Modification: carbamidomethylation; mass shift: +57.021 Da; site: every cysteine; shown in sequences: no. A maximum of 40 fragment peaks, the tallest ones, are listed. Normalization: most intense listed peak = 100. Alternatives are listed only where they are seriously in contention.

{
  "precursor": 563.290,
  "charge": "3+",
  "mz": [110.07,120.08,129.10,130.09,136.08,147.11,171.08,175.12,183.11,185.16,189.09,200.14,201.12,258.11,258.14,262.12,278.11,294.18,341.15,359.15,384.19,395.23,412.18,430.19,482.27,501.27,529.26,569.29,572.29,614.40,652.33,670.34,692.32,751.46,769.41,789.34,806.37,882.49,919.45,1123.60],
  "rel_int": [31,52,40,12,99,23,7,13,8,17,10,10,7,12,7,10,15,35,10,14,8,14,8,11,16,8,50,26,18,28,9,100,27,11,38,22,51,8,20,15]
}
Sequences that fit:
1. KEGDVYNLVTSSTFK (confidence 99%)
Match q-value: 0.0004 | Observed mass: 1686.848 Da | Residues the ladder does not order: K1-E2, G3-D4
Peak annotations: 147.11: y1, 294.18: y2, 395.23: y3, 569.29: y5, 670.34: y6, 769.41: y7, 882.49: y8, 258.14: b2, 430.19: b4, 529.26: b5, 692.32: b6, 806.37: b7, 919.45: b8, 129.10: y1-H2O, 130.09: y1-NH3, 652.33: y6-H2O, 412.18: b4-H2O, 789.34: b7-NH3, 501.27: a5, 171.08: internal TS-H2O, 183.11: internal VT-H2O, 189.09: internal TS, 201.12: internal VT, 278.11: internal YN, 120.08: imm(F), 136.08: imm(Y)

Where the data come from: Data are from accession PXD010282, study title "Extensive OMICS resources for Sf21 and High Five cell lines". Species in the dataset: Spodoptera frugiperda and Trichoplusia ni. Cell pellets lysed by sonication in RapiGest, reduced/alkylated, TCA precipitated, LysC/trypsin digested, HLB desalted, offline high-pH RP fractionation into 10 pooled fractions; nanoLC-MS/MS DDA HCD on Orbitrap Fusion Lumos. Conditions of this sample: strain: Sf21; material: cells; extract: tryptic peptides, high pH reversed-phase prefractionated; method: MaxQuant Andromeda peak list, HCD FTMS. Digestion enzyme: trypsin. Fragments with a clear isotope pattern were recalculated as singly charged ions.